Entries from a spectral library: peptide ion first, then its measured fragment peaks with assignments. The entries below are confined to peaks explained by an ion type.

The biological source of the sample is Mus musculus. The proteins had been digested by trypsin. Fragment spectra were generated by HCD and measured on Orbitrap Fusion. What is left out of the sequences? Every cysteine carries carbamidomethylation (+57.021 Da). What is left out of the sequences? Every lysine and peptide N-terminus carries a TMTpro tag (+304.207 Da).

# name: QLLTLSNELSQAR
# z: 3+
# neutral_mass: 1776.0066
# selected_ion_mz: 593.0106
# mass/charge,Abundance,assignment
175.119,0.19,y1
187.144,0.19,LT-CO internal
197.129,0.06,LT-H2O internal
202.083,0.06,SN internal
215.139,0.11,LT internal
216.098,0.09,SQ internal
229.130,0.05,y2-NH3
244.093,0.07,NE internal
246.156,0.08,y2
305.215,0.06,whole tag
331.126,0.08,SNE internal
374.215,0.07,y3
405.279,0.07,a1
433.275,0.79,b1
444.218,0.08,y4-NH3
461.248,0.44,y4
518.365,0.11,a2
546.359,1.00,b2
574.332,0.50,y5
631.448,0.04,a3
659.444,0.54,b3
685.367,0.07,y6-H2O
703.376,0.25,y6
742.481,0.50,b4-H2O
760.492,0.43,b4
800.389,0.08,y7-NH3
817.418,0.43,y7
855.571,0.04,b5-H2O
873.575,0.05,b5
886.438,0.06,y8-H2O
887.426,0.17,y8-NH3
904.451,0.88,y8
942.597,0.04,b6-H2O
960.612,0.04,b6
1000.509,0.09,y9-NH3
1017.535,0.26,y9
1101.555,0.09,y10-NH3
1118.582,0.25,y10
Match confidence: firm

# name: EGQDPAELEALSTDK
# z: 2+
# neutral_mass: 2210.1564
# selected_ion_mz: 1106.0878
# mass/charge,Abundance,assignment
298.141,0.15,PAE internal
305.215,0.27,whole tag
434.258,0.29,b1
451.323,0.41,y1
591.345,0.15,a3
619.344,0.14,b3
667.399,0.15,y3
734.366,1.00,b4
754.431,0.48,y4
867.514,0.18,y5
938.556,0.17,y6
1031.499,0.23,b7
1477.816,0.22,y11
1478.818,0.32,y11 M+1
Match confidence: firm